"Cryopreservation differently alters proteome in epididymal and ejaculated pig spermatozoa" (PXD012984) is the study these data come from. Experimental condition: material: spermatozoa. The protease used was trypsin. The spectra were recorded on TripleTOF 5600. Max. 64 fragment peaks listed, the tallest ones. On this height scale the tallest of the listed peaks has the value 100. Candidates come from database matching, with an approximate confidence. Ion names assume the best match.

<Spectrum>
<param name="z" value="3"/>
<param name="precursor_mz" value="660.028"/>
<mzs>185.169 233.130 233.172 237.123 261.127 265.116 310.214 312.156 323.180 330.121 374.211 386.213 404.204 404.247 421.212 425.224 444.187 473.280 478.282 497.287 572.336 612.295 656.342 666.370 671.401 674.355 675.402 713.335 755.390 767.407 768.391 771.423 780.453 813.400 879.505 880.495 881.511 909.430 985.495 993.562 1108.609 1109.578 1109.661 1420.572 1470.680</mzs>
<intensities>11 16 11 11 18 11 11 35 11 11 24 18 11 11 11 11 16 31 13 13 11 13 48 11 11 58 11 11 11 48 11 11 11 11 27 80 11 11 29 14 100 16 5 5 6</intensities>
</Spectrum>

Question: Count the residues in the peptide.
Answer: It contains 17 residues.

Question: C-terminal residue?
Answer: K = lysine.

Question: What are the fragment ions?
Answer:
y5: 666.370
y6 +T: 767.407
y7 +L: 880.495
y8 +I: 993.562
y8(2+): 497.287
y9 +D: 1108.609
b2 +M(+15.99)L: 261.127
b3 +I: 374.211
b4 +V: 473.280
b6 +SN: 674.355
b9 +PVD: 985.495
b3-CH4SO: 310.214
b6-H2O: 656.342
a2: 233.130
int(TY-CO): 237.123
int(TY): 265.116
int(PVD): 312.156

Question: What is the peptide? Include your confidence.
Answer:
1. M(+15.99)LIVSNPVDILTYVAWK: 0.99

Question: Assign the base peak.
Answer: The peak at m/z 1108.609 comes from y9, that is, the last 9 residues (DILTYVAWK), charge 1+.